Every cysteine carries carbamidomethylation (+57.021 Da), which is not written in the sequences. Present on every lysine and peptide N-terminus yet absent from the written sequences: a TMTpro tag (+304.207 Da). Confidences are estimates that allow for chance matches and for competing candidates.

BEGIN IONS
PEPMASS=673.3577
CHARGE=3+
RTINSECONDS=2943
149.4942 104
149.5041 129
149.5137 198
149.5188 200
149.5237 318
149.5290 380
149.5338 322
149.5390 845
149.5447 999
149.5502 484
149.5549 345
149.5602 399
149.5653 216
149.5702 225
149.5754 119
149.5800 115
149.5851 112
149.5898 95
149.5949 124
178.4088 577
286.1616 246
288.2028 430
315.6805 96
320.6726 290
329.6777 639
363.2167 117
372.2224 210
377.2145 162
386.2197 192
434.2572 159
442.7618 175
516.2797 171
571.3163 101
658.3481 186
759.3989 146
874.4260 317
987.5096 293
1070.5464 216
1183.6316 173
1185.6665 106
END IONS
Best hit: EHSILM(+15.99)IDEINDIR
Conf.: 99%
Formula: C80[13C]7H145N21[15N]2O29S; Backbone bonds with an ion: 10 of 13; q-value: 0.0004
Assigned peaks:
* 286.16 = b2++
* 288.20 = y2+
* 315.68 = y5++
* 320.67 = b3-H2O++
* 329.68 = b3++
* 377.21 = b4-H2O++
* 386.22 = b4++
* 434.26 = b1+
* 442.76 = b5++
* 516.28 = b6++
* 571.32 = b2+
* 658.35 = b3+
* 759.40 = y6+
* 874.43 = y7+
* 987.51 = y8+
* 1070.55 = y9-CH4SO+
* 1183.63 = y10-CH4SO+

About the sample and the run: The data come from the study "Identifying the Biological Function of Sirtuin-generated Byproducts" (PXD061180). Species: Homo sapiens. Sample details: strain: HCT116; material: cell lysate; extract: soluble fraction after 48-58 °C heat gradient; multiplexed treatments: water control, O-acetyl-ADP-ribose, ADP-ribose, nicotinamide, NAD, AMP (1 mM each). Digestion was done with trypsin. Spectra were acquired by HCD fragmentation; the instrument was Orbitrap Fusion Lumos.